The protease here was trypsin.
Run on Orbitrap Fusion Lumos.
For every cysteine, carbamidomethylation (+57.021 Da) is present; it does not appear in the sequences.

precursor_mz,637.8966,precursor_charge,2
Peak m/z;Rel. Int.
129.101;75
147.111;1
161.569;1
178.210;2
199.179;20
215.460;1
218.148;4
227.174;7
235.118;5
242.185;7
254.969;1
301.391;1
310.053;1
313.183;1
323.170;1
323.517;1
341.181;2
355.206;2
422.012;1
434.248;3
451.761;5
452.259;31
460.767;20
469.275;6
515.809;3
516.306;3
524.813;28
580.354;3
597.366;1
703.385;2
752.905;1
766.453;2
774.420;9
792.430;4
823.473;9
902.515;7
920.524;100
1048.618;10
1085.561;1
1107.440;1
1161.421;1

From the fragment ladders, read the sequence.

The 2+ precursor ion, m/z 637.8966, has neutral mass 1273.779 Da.

y ladder, read from the C-terminal end, beginning with water plus a proton (19.018):
y1 147.111: +128.093 = K
y2 218.148: +71.037 = A
y3 355.206: +137.058 = H
y4 452.259: +97.053 = P
y5 580.354: +128.095 = K
y? 766.453: +186.099 = a gap that may be W, or S + V (this step gives no order)
y? 823.473: +57.020 = G
y? 920.524: +97.051 = P
y? 1048.618: +128.094 = K
Taking the last y ion from MH+ leaves 226.17 = possibly L/I + L/I

Combined: [226.17]KPG[186.099]KPHAK. These steps give only the mass of each gap.

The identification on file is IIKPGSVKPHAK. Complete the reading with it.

226.17: II, 226.168 by calculation
186.099: SV, 186.100 by calculation
The whole peptide comes to 1273.787 Da, against 1273.779 measured.

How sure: 99%
Interpreted peaks:
* 147.11 = y1
* 218.15 = y2
* 355.21 = y3
* 452.26 = y4
* 580.35 = y5
* 766.45 = y7
* 823.47 = y8
* 920.52 = y9
* 460.77 = y9 2+
* 1048.62 = y10
* 524.81 = y10 2+
* 227.17 = b2
* 129.10 = y1-H2O
* 434.25 = y4-H2O
* 902.52 = y9-H2O
* 451.76 = y9-H2O 2+
* 515.81 = y10-H2O 2+
* 199.18 = a2
* 235.12 = internal PH
* 242.19 = internal IK
* 341.18 = internal PGSV
* 469.28 = internal PGSVK
* 516.31 = y10-H2O 2+ M+1